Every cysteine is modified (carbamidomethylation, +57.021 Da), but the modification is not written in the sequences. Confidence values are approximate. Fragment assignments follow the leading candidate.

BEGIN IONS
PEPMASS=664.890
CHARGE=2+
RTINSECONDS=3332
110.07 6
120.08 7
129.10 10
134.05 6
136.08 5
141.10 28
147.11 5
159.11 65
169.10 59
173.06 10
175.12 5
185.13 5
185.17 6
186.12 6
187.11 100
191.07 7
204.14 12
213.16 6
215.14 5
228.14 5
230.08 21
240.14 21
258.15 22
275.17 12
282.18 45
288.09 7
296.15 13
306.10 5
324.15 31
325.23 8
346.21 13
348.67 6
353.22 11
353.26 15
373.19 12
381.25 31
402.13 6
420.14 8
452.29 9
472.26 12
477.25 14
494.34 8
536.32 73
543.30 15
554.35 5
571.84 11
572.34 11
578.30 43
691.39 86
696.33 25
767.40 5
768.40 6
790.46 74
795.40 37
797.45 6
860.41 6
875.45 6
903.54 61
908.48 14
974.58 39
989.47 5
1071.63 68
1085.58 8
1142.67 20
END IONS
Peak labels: y1 +K at 147.11 | y2 +G at 204.14 | y3 +A at 275.17 | y4 +A at 346.21 | y5 +M at 477.25 | y6 +T at 578.30 | y7 +I at 691.39 | y8 +V at 790.46 | y9 +L at 903.54 | y10 +A at 974.58 | y11 +P at 1071.63 | y11^2 at 536.32 | y12 +A at 1142.67 | y12^2 at 571.84 | b2 +SV at 187.11 | b3 +A at 258.15 | y1-H2O at 129.10 | y2-H2O at 186.12 | b2-H2O at 169.10 | b3-H2O at 240.14 | a2 at 159.11 | int AL at 185.13 | int LV-CO at 185.17 | int LV at 213.16 | int IT at 215.14 | int PAL at 282.18 | int APAL at 353.22 | int PALV at 381.25 | int PALVI at 494.34 | y12^2 iso1 at 572.34
Proposed sequence: SVAPALVITMAAGK
ID confidence: 0.99
Mods: none | Elemental formula: C59H105N15O17S | Theoretical neutral mass: 1327.7534 Da | Share of listed intensity explained: 72%

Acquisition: Sample species: Homo sapiens. Which fragmentation method? HCD.